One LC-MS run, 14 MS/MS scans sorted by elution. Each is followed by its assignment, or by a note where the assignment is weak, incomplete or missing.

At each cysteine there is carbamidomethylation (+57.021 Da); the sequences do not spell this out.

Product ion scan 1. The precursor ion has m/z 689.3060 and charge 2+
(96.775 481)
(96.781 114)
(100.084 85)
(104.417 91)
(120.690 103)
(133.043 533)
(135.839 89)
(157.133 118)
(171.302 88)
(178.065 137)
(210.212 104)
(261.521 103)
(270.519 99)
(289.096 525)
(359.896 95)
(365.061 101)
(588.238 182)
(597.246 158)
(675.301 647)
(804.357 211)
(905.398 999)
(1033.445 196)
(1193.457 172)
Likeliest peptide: LACQTEGNEAER, 90%
PTMs: only the fixed ones | Formula: C53H88N18O23S | Protein match: UPF0738 protein YjbL (yjbL, O31610) | Observed mass: 1376.597 Da | Order not fixed by the main ion series: L1-A2, G7-R12
Labelled peaks:
(96.775 481) unknown
(96.781 114) unknown
(100.084 85) unknown
(104.417 91) unknown
(120.690 103) unknown
(133.043 533) imm(C(cam))
(135.839 89) unknown
(157.133 118) a2
(171.302 88) unknown
(178.065 137) unknown
(210.212 104) unknown
(261.521 103) unknown
(270.519 99) unknown
(289.096 525) int(CQ)
(359.896 95) unknown
(365.061 101) unknown
(588.238 182) y10-H2O++
(597.246 158) y10++
(675.301 647) y6
(804.357 211) y7
(905.398 999) y8
(1033.445 196) y9
(1193.457 172) unknown

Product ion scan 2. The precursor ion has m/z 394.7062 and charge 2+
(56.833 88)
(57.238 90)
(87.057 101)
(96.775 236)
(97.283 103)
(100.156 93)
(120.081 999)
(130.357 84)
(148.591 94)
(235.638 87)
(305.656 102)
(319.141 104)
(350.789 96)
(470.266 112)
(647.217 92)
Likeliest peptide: FGNPTPR, 60%
Observed mass: 787.398 Da
Labelled peaks:
(56.833 88) unknown
(57.238 90) unknown
(87.057 101) imm(N)
(96.775 236) unknown
(97.283 103) unknown
(100.156 93) unknown
(120.081 999) imm(F)
(130.357 84) unknown
(148.591 94) unknown
(235.638 87) y4++
(305.656 102) unknown
(319.141 104) b3
(350.789 96) unknown
(470.266 112) y4
(647.217 92) unknown

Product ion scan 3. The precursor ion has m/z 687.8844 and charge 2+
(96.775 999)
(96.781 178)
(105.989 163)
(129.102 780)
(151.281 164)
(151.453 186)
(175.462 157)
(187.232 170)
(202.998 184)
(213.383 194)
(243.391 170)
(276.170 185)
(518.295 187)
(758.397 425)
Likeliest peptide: FKEIVPGKAEEK, 90%
PTMs: none | Formula: C63H103N15O19 | Protein match: UPF0223 protein YktA (yktA, Q45497) | Observed mass: 1373.754 Da | Order not fixed by the main ion series: F1-K2, E3-I4, P6-K12
Labelled peaks:
(96.775 999) unknown
(96.781 178) unknown
(105.989 163) unknown
(129.102 780) y1-H2O
(151.281 164) unknown
(151.453 186) unknown
(175.462 157) unknown
(187.232 170) unknown
(202.998 184) unknown
(213.383 194) unknown
(243.391 170) unknown
(276.170 185) b2
(518.295 187) b4
(758.397 425) y7

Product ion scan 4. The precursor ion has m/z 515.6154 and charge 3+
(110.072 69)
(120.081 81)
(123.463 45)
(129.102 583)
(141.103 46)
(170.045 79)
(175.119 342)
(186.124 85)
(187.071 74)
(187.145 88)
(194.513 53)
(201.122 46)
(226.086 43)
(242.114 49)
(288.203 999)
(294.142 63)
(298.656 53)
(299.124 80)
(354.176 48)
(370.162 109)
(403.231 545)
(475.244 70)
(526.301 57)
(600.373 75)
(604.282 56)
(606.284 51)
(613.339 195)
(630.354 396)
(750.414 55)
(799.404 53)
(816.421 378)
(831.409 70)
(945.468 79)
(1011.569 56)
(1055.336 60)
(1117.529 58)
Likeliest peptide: VKGTTLEGENIDIR, 90%
PTMs: none | Formula: C65H113N19O24 | Protein match: Peptide deformylase 2 (defB, Q45495) | Observed mass: 1543.824 Da | Order not fixed by the main ion series: V1-L6, G8-E9, N10-I11
Labelled peaks:
(110.072 69) unknown
(120.081 81) unknown
(123.463 45) unknown
(129.102 583) unknown
(141.103 46) unknown
(170.045 79) unknown
(175.119 342) y1
(186.124 85) int(KG)
(187.071 74) int(EG)
(187.145 88) unknown
(194.513 53) unknown
(201.122 46) unknown
(226.086 43) unknown
(242.114 49) unknown
(288.203 999) y2
(294.142 63) unknown
(298.656 53) unknown
(299.124 80) unknown
(354.176 48) unknown
(370.162 109) unknown
(403.231 545) y3
(475.244 70) unknown
(526.301 57) unknown
(600.373 75) b6
(604.282 56) unknown
(606.284 51) unknown
(613.339 195) unknown
(630.354 396) y5
(750.414 55) unknown
(799.404 53) y7-NH3
(816.421 378) y7
(831.409 70) unknown
(945.468 79) y8
(1011.569 56) unknown
(1055.336 60) unknown
(1117.529 58) unknown

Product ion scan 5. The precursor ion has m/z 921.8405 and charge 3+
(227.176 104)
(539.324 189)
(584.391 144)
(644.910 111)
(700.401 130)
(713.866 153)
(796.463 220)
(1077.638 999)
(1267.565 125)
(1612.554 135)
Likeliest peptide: IIAYNKDGEAIASPAATPALPDIARPK, 60%
Observed mass: 2762.500 Da
Labelled peaks:
(227.176 104) b2
(539.324 189) y10++
(584.391 144) y5
(644.910 111) unknown
(700.401 130) y14-H2O++
(713.866 153) b14-NH3++
(796.463 220) y7
(1077.638 999) y10
(1267.565 125) unknown
(1612.554 135) unknown

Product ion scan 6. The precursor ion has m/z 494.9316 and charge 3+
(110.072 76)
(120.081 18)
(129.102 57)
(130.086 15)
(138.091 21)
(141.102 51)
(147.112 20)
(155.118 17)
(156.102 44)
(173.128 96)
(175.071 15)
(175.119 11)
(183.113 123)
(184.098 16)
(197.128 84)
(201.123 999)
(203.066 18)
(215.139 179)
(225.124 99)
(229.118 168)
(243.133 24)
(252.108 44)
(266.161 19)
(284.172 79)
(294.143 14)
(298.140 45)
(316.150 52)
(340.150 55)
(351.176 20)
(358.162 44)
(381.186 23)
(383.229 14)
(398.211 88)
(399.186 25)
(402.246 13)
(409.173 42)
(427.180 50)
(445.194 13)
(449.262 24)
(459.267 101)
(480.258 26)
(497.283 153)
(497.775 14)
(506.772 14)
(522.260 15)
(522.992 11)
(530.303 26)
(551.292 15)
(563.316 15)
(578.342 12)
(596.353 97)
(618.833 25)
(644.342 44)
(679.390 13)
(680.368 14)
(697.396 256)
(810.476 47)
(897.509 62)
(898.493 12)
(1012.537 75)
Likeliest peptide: DLELDSLTVVNHK, 99%
PTMs: none | Formula: C64H107N17O23 | Protein match: Uncharacterized protein YkvS (ykvS, O31684) | Observed mass: 1481.773 Da | Order not fixed by the main ion series: D1-L2
Labelled peaks:
(110.072 76) imm(H)
(120.081 18) unknown
(129.102 57) y1-H2O
(130.086 15) y1-NH3
(138.091 21) unknown
(141.102 51) unknown
(147.112 20) y1
(155.118 17) unknown
(156.102 44) unknown
(173.128 96) unknown
(175.071 15) int(DS-CO)
(175.119 11) unknown
(183.113 123) unknown
(184.098 16) unknown
(197.128 84) int(LT-H2O)
(201.123 999) a2
(203.066 18) int(DS)
(215.139 179) int(LT)
(225.124 99) int(LE-H2O)
(229.118 168) b2
(243.133 24) int(LE)
(252.108 44) int(NH)
(266.161 19) y2-H2O
(284.172 79) y2
(294.143 14) unknown
(298.140 45) int(LDS-H2O)
(316.150 52) int(LDS)
(340.150 55) b3-H2O
(351.176 20) int(VNH)
(358.162 44) b3
(381.186 23) y3-NH3
(383.229 14) unknown
(398.211 88) y3
(399.186 25) unknown
(402.246 13) unknown
(409.173 42) unknown
(427.180 50) unknown
(445.194 13) int(ELDS)
(449.262 24) y8++
(459.267 101) unknown
(480.258 26) y4-NH3
(497.283 153) y4
(497.775 14) y9-H2O++
(506.772 14) y9++
(522.260 15) unknown
(522.992 11) unknown
(530.303 26) unknown
(551.292 15) unknown
(563.316 15) y10++
(578.342 12) unknown
(596.353 97) y5
(618.833 25) y11-H2O++
(644.342 44) unknown
(679.390 13) y6-H2O
(680.368 14) y6-NH3
(697.396 256) y6
(810.476 47) y7
(897.509 62) y8
(898.493 12) unknown
(1012.537 75) y9

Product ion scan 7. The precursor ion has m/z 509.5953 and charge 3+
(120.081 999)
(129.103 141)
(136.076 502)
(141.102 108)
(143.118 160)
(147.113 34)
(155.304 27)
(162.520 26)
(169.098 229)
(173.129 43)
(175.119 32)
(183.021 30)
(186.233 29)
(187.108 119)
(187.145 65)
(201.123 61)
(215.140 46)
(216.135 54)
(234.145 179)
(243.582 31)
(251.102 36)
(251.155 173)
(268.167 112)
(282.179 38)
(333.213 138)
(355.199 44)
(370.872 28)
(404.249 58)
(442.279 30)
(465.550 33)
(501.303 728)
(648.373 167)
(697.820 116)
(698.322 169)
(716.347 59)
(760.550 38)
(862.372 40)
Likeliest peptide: VSLEATDYFPAVSK, 99%
PTMs: none | Formula: C70H107N15O23 | Protein match: Flagellar hook-associated protein 1 (flgK, P39810) | Observed mass: 1525.764 Da | Order not fixed by the main ion series: V1-S2, L3-D7
Labelled peaks:
(120.081 999) imm(F)
(129.103 141) y1-H2O
(136.076 502) imm(Y)
(141.102 108) unknown
(143.118 160) unknown
(147.113 34) y1
(155.304 27) unknown
(162.520 26) unknown
(169.098 229) b2-H2O
(173.129 43) int(SL-CO)
(175.119 32) unknown
(183.021 30) unknown
(186.233 29) unknown
(187.108 119) b2
(187.145 65) unknown
(201.123 61) int(SL)
(215.140 46) unknown
(216.135 54) y2-H2O
(234.145 179) y2
(243.582 31) unknown
(251.102 36) unknown
(251.155 173) y5++
(268.167 112) int(PAV)
(282.179 38) b3-H2O
(333.213 138) y3
(355.199 44) int(PAVS)
(370.872 28) unknown
(404.249 58) y4
(442.279 30) unknown
(465.550 33) unknown
(501.303 728) y5
(648.373 167) y6
(697.820 116) unknown
(698.322 169) unknown
(716.347 59) b7
(760.550 38) unknown
(862.372 40) unknown

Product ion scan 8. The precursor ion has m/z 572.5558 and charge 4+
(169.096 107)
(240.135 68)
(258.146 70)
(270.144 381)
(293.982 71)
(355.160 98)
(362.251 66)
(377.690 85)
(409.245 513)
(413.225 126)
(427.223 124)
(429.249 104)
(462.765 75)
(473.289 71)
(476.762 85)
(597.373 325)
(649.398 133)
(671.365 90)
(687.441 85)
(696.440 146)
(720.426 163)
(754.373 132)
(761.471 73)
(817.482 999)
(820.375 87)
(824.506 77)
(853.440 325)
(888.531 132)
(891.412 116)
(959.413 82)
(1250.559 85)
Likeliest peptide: SSIPAADKAEAVVCAPALFLEK, 60%
Observed mass: 2286.194 Da
Labelled peaks:
(169.096 107) int(PA)
(240.135 68) int(PAA)
(258.146 70) y2-H2O
(270.144 381) b3-H2O
(293.982 71) unknown
(355.160 98) int(PAAD)
(362.251 66) unknown
(377.690 85) unknown
(409.245 513) y7++
(413.225 126) unknown
(427.223 124) unknown
(429.249 104) int(PALF)
(462.765 75) unknown
(473.289 71) unknown
(476.762 85) unknown
(597.373 325) unknown
(649.398 133) y5
(671.365 90) unknown
(687.441 85) unknown
(696.440 146) unknown
(720.426 163) y6
(754.373 132) unknown
(761.471 73) unknown
(817.482 999) y7
(820.375 87) unknown
(824.506 77) unknown
(853.440 325) unknown
(888.531 132) y8
(891.412 116) unknown
(959.413 82) unknown
(1250.559 85) unknown

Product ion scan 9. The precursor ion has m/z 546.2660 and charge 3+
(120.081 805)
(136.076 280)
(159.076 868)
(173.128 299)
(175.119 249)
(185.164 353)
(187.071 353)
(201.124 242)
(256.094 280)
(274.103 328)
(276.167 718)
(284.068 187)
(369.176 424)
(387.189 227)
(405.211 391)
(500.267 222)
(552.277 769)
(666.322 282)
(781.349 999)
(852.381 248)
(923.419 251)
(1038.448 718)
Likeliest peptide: DASIIVDAADNFETR, 99%
PTMs: none | Formula: C69H109N19O27 | Protein match: Sulfur carrier protein ThiS adenylyltransferase (thiF, O31619) | Observed mass: 1635.776 Da | Order not fixed by the main ion series: D1-A2
Labelled peaks:
(120.081 805) imm(F)
(136.076 280) unknown
(159.076 868) a2
(173.128 299) int(SI-CO)
(175.119 249) y1
(185.164 353) unknown
(187.071 353) b2
(201.124 242) int(SI)
(256.094 280) b3-H2O
(274.103 328) b3
(276.167 718) y2
(284.068 187) unknown
(369.176 424) b4-H2O
(387.189 227) b4
(405.211 391) y3
(500.267 222) b5
(552.277 769) y4
(666.322 282) y5
(781.349 999) y6
(852.381 248) y7
(923.419 251) y8
(1038.448 718) y9

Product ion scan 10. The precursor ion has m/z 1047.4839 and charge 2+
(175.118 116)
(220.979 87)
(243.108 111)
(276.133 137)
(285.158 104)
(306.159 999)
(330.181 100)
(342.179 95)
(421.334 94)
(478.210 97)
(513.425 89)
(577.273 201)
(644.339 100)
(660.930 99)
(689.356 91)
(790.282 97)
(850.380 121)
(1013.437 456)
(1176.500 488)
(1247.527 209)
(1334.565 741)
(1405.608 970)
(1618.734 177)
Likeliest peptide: ISFQNVASAYYSADVGDMR, 99%
PTMs: none | Formula: C91H136N24O31S | Protein match: Uncharacterized protein YxiG (yxiG, P42299) | Observed mass: 2092.953 Da | Order not fixed by the main ion series: I1-Q4, N5-V6, S12-D14, G16-D17
Labelled peaks:
(175.118 116) y1
(220.979 87) unknown
(243.108 111) int(QN)
(276.133 137) int(FQ)
(285.158 104) int(NVA)
(306.159 999) y2
(330.181 100) b3-H2O
(342.179 95) int(QNV)
(421.334 94) unknown
(478.210 97) y4
(513.425 89) unknown
(577.273 201) y5
(644.339 100) unknown
(660.930 99) unknown
(689.356 91) b6
(790.282 97) unknown
(850.380 121) y8
(1013.437 456) y9
(1176.500 488) y10
(1247.527 209) y11
(1334.565 741) y12
(1405.608 970) y13
(1618.734 177) y15

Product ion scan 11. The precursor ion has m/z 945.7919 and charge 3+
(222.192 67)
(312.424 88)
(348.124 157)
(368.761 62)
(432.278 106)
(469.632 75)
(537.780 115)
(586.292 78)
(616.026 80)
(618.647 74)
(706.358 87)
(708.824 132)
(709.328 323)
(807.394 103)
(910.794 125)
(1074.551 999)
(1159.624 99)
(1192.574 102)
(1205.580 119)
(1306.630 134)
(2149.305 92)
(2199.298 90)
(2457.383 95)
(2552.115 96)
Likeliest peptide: YKEHSPDLVTMDITMPEMDGITALK, 60%
Observed mass: 2834.354 Da
Labelled peaks:
(222.192 67) unknown
(312.424 88) unknown
(348.124 157) unknown
(368.761 62) unknown
(432.278 106) y4
(469.632 75) unknown
(537.780 115) y10++
(586.292 78) unknown
(616.026 80) unknown
(618.647 74) unknown
(706.358 87) unknown
(708.824 132) b12++
(709.328 323) unknown
(807.394 103) unknown
(910.794 125) unknown
(1074.551 999) y10
(1159.624 99) unknown
(1192.574 102) unknown
(1205.580 119) y11
(1306.630 134) y12
(2149.305 92) unknown
(2199.298 90) unknown
(2457.383 95) unknown
(2552.115 96) unknown

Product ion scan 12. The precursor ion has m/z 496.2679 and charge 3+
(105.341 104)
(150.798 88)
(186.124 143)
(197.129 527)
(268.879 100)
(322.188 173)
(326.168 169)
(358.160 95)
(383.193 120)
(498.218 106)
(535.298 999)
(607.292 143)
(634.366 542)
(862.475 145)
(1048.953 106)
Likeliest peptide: EIDGPIDIVNVFR, 90%
PTMs: none | Formula: C67H107N17O21 | Protein match: Uncharacterized protein YneT (yneT, Q45065) | Observed mass: 1485.782 Da | Order not fixed by the main ion series: E1-D3, G4-I6, D7-I8, N10-V11, F12-R13
Labelled peaks:
(105.341 104) unknown
(150.798 88) unknown
(186.124 143) unknown
(197.129 527) unknown
(268.879 100) unknown
(322.188 173) y2
(326.168 169) int(PID)
(358.160 95) b3
(383.193 120) int(IDGP)
(498.218 106) unknown
(535.298 999) y4
(607.292 143) unknown
(634.366 542) y5
(862.475 145) y7
(1048.953 106) unknown

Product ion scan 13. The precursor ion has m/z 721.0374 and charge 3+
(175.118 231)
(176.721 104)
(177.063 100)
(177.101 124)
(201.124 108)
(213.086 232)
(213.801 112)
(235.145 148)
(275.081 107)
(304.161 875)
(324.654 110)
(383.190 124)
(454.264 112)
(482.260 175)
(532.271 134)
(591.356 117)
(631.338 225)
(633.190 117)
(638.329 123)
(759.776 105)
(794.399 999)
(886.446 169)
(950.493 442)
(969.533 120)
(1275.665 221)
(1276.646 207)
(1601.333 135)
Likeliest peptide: ANSLIGCGIPDLGVYVLDER, 90%
PTMs: only the fixed ones | Formula: C94H153N25O31S | Protein match: Dimodular nonribosomal peptide synthase (dhbF, P45745) | Observed mass: 2160.090 Da | Order not fixed by the main ion series: A1-I9, P10-L12, G13-V14, L17-D18
Labelled peaks:
(175.118 231) y1
(176.721 104) unknown
(177.063 100) unknown
(177.101 124) unknown
(201.124 108) int(SL)
(213.086 232) int(PD)
(213.801 112) unknown
(235.145 148) unknown
(275.081 107) int(GCG)
(304.161 875) y2
(324.654 110) unknown
(383.190 124) int(GIPD)
(454.264 112) unknown
(482.260 175) b5-NH3
(532.271 134) y4
(591.356 117) unknown
(631.338 225) y5
(633.190 117) unknown
(638.329 123) y11++
(759.776 105) unknown
(794.399 999) y6
(886.446 169) b9
(950.493 442) y8
(969.533 120) unknown
(1275.665 221) y11
(1276.646 207) unknown
(1601.333 135) unknown

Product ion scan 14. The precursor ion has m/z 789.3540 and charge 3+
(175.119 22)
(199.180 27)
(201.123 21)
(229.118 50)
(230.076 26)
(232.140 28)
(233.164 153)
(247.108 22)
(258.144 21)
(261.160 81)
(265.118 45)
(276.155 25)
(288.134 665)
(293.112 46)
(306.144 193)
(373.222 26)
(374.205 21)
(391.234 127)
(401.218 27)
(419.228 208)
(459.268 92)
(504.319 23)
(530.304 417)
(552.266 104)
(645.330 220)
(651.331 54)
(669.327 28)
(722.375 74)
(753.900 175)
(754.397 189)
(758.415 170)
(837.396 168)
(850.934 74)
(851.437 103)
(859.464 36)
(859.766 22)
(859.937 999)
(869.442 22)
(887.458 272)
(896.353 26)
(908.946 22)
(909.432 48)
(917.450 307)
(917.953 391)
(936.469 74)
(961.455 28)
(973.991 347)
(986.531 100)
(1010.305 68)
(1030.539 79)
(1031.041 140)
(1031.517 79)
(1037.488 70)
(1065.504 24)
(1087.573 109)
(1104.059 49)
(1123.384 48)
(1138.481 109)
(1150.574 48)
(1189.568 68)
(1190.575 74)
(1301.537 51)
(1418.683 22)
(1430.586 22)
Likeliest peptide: NDDWDHLLEYEVDAVFEEK, 90%
PTMs: none | Formula: C106H148N24O38 | Protein match: Septum site-determining protein DivIVA (divIVA, P71021) | Observed mass: 2365.040 Da | Order not fixed by the main ion series: N1-D2, D3-L7, L8-E9, F16-E17, E18-K19
Labelled peaks:
(175.119 22) unknown
(199.180 27) unknown
(201.123 21) unknown
(229.118 50) unknown
(230.076 26) b2
(232.140 28) unknown
(233.164 153) unknown
(247.108 22) unknown
(258.144 21) y2-H2O
(261.160 81) unknown
(265.118 45) unknown
(276.155 25) y2
(288.134 665) unknown
(293.112 46) unknown
(306.144 193) unknown
(373.222 26) unknown
(374.205 21) unknown
(391.234 127) unknown
(401.218 27) unknown
(419.228 208) unknown
(459.268 92) unknown
(504.319 23) unknown
(530.304 417) unknown
(552.266 104) y4
(645.330 220) unknown
(651.331 54) y5
(669.327 28) unknown
(722.375 74) y6
(753.900 175) unknown
(754.397 189) unknown
(758.415 170) unknown
(837.396 168) y7
(850.934 74) unknown
(851.437 103) unknown
(859.464 36) unknown
(859.766 22) unknown
(859.937 999) unknown
(869.442 22) unknown
(887.458 272) unknown
(896.353 26) b7
(908.946 22) unknown
(909.432 48) y15-H2O++
(917.450 307) unknown
(917.953 391) unknown
(936.469 74) y8
(961.455 28) unknown
(973.991 347) unknown
(986.531 100) unknown
(1010.305 68) unknown
(1030.539 79) unknown
(1031.041 140) unknown
(1031.517 79) unknown
(1037.488 70) unknown
(1065.504 24) y9
(1087.573 109) unknown
(1104.059 49) unknown
(1123.384 48) unknown
(1138.481 109) b9
(1150.574 48) unknown
(1189.568 68) unknown
(1190.575 74) unknown
(1301.537 51) b10
(1418.683 22) unknown
(1430.586 22) b11

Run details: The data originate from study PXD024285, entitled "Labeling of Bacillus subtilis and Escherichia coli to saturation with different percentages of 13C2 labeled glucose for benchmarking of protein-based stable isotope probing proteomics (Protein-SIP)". The study's record names Escherichia coli and Bacillus subtilis subsp. subtilis 6051-HGW. The sample: strain: ATCC 6051; material: cells; medium: Bacillus minimal medium with glucose; treatment: glucose-2-13C labeling; dose: 0% 13C2 glucose (natural abundance). Enzymatic digestion was performed using trypsin. MS2 spectra: HCD, acquired on Q Exactive Plus.